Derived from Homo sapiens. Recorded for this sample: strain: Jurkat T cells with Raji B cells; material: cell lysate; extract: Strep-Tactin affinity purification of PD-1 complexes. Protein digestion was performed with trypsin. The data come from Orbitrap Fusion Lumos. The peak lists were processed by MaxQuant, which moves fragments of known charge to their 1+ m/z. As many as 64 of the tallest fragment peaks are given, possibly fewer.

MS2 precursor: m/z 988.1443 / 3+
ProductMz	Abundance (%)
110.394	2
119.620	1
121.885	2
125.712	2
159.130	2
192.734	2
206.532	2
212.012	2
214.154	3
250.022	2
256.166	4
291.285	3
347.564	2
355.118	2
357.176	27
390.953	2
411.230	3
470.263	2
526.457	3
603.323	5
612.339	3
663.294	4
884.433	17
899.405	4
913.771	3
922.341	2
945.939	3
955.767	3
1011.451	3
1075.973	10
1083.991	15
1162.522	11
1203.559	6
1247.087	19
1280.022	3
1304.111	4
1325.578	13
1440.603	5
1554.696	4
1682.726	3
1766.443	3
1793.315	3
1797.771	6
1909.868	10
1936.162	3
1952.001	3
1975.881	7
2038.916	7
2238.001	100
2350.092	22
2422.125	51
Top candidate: VEQIAAIAQELNELDYYDSH[Carbamidomethyl]NVNTR, probability 0.75
Measured neutral mass: 2961.411 Da
Matched peaks: 2238.00 = y18 | 2422.13 = y20 | 357.18 = b3 | 1247.09 = y21^2+ | 884.43 = y7 | 1083.99 = y17^2+ | 1325.58 = y10 | 1162.52 = y9 | 1909.87 = y15 | 2038.92 = y16 | 603.32 = y5 | 1440.60 = y11 | 663.29 = y10^2+ | 256.17 = internal IAA | 1011.45 = y16-17^2+ | 1682.73 = y13 | 612.34 = b6 | 470.26 = b4